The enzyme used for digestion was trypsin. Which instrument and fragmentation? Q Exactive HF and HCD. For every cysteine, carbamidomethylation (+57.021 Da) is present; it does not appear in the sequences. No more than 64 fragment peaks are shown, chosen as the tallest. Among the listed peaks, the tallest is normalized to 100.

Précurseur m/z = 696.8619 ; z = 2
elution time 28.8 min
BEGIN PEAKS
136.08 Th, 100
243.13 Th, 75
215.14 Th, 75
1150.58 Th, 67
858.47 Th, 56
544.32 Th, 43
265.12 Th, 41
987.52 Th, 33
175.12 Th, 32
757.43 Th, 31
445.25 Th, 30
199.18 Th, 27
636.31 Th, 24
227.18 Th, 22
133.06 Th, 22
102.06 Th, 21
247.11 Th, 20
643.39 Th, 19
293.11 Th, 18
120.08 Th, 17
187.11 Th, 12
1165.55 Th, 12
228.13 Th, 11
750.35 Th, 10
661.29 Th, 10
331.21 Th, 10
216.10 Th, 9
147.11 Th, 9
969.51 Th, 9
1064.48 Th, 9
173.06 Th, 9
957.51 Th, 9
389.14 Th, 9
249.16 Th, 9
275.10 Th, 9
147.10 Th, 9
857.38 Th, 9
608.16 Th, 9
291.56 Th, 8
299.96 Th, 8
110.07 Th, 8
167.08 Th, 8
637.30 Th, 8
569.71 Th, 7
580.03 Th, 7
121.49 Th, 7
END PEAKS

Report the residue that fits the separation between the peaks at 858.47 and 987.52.
The step is 129.05; glutamate (E) has residue mass 129.04 and matches it.

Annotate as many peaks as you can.
102.06,Imm-E
136.08,Imm-Y
175.12,y1
215.14,a2
216.10,internal-TN
243.13,b2
265.12,internal-EY-CO
275.10,internal-EY-H2O
293.11,internal-EY
331.21,y3
445.25,y4
544.32,y5
757.43,y7
858.47,y8
969.51,y9-H2O
987.52,y9
1150.58,y10

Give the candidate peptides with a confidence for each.
LEYETNVVNGVR [confident, 99%]

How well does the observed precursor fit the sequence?
The theoretical m/z is 696.8595, which gives an error of +3.4 ppm.

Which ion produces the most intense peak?
The ion Imm-Y accounts for m/z 136.08: the immonium ion of tyrosine.

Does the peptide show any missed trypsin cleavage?
Missed sites: 0.

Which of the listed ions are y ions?
y1, y3, y4, y5, y7, y8, y9 and y10.